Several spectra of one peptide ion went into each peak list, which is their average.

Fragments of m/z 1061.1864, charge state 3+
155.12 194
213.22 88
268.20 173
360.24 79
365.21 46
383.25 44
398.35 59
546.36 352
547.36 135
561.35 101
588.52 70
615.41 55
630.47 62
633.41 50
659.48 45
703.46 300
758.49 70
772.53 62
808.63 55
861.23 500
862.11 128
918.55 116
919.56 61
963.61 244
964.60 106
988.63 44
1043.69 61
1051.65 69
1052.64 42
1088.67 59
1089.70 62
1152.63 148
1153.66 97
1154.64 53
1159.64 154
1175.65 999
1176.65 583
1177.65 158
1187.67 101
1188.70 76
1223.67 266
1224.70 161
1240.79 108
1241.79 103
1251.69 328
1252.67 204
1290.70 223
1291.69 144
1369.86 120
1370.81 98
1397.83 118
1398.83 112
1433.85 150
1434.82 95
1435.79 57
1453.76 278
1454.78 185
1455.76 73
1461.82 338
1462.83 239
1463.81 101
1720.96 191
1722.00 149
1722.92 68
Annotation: b(3) = 398.35; y(5) = 561.35; y(11) 2+ = 588.52; y(6)-NH3 = 615.41; a(5) = 630.47; y(7) = 703.46; b(6)-NH3 = 772.53; b(14) 2+ = 808.63; y(16) 2+ = 861.23; b(7) = 918.55; b(7) isotope = 919.56; y(9) = 963.61; y(9) isotope = 964.60; b(8)-NH3 = 988.63; b(18)-H2O 2+ = 1043.69; b(9) = 1152.63; b(9) isotope = 1153.66; y(11) = 1175.65; y(11) isotope = 1176.65; a(10) = 1223.67; b(10) = 1251.69; b(10) isotope = 1252.67; y(12) = 1290.70; y(12) isotope = 1291.69; a(12) = 1433.85; y(13) = 1453.76; y(13) isotope = 1454.78; b(12) = 1461.82; b(12) isotope = 1462.83; y(16) = 1720.96; y(16) isotope = 1722.00
Likeliest peptide: QLRPYMESM[Oxidation]VPLPGIYDPDFIAANQGSR (0.95)
Mods: oxidation on M9 | Formula: C141H217N37O43S2 | Theoretical neutral mass: 3180.5372 Da | Matched intensity: 65% | Backbone bonds with an ion: 12 of 27 | Protein match: Inositol-3-phosphate synthase (Q9FPK7) | Protein positions: 166-193 | Residues the ladder does not order: Q1-R3, P4-E7, S8-M9, P11-L12, P13-G14, P18-D19, F20-I21, N24-R28

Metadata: The biological source of the sample is Zea mays. The fragments were produced by HCD. Fragment tolerance: 0.5 m/z.